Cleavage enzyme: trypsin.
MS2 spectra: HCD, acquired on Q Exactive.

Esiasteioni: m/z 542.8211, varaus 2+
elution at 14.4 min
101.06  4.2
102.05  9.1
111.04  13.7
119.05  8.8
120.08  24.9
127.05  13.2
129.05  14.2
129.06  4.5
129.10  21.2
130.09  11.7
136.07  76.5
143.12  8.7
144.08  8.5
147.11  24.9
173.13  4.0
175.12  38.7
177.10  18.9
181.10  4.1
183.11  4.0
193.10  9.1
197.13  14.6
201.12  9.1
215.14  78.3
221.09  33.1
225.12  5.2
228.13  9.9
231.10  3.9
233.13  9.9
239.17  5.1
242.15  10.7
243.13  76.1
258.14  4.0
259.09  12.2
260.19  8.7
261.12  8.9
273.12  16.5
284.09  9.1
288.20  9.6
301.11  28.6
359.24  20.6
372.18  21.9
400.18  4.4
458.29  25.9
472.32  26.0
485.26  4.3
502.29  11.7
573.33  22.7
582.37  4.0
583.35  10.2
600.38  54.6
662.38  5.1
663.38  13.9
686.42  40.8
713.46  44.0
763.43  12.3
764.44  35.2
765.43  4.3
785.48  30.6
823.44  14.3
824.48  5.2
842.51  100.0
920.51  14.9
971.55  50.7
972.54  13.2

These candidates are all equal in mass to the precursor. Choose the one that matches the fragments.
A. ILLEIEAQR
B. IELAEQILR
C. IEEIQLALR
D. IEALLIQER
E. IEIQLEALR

C, i.e. IEEIQLALR. b and y ions matched: 2 for A, 5 for B, 11 for C, 4 for D and 6 for E.

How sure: very high
Peak labels: y7+ (842.51); a2+ (215.14); b2+ (243.13); y5+ (600.38); y8+ (971.55); y6+ (713.46); y1+ (175.12); y4+ (472.32); b3+ (372.18); y3+ (359.24); internal EE (259.09); internal IQ (242.15); y5-NH3+ (583.35); y2+ (288.20); Imm-E (102.05); b2-H2O+ (225.12); b4+ (485.26); internal EE-CO (231.10)